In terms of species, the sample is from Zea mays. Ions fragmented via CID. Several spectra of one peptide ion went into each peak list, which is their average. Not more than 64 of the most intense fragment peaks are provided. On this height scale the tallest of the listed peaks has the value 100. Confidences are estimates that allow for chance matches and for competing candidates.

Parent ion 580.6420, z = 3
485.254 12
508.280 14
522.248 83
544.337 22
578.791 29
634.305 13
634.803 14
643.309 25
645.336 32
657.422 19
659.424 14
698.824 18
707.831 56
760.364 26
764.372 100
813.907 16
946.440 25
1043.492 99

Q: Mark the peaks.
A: y4 = 508.280, y5 = 645.336, y6 = 760.364, y7 = 946.440, y8 = 1043.492, y8^2+ = 522.248, y9^2+ = 578.791, y10^2+ = 643.309, y11^2+ = 707.831, y12^2+ = 764.372, y13^2+ = 813.907, y10-H2O^2+ = 634.305, y10-NH3^2+ = 634.803, y11-H2O^2+ = 698.824, internal LEEL = 485.254

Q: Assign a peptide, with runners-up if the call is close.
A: LVLEELPWDHSFVR
How sure: 99%